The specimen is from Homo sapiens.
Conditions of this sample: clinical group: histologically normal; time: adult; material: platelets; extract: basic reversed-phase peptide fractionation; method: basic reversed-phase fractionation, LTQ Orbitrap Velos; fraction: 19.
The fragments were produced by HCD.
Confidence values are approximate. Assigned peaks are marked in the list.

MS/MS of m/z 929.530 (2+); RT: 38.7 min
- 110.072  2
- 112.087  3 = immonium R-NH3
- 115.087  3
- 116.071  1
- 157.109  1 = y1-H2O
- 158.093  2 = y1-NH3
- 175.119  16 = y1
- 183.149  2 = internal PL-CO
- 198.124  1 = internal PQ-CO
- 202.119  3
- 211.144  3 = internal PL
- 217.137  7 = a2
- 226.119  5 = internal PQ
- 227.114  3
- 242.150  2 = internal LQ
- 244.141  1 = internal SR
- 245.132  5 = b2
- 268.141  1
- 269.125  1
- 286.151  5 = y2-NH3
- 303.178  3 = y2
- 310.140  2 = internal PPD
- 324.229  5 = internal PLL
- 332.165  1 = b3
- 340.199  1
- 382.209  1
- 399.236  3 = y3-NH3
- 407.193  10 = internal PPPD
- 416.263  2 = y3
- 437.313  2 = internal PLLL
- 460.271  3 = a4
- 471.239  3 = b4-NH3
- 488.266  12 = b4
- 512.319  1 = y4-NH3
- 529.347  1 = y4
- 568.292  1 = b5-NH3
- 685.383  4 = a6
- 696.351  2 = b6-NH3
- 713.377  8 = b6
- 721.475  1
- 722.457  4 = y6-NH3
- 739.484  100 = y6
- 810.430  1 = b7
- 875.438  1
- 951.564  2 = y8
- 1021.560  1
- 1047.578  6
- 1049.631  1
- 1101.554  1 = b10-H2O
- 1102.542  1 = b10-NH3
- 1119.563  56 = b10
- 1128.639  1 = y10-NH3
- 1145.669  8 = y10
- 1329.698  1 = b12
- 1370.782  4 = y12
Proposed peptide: MLSRPQPPPDPLLLQR
ID confidence: secure
Mods: none
Molecular formula: C83H140N24O22S
Monoisotopic mass: 1857.0295 Da
Share of listed intensity explained: 91%
Cleavages seen: 11 of 15
Protein match: Fermitin family homolog 3 (FERMT3, Q86UX7)
Protein's organism: Homo sapiens
Observed mass: 1857.045 Da
Order not fixed by the main ion series: M1-L2, P5-Q6, P9-D10, P11-L12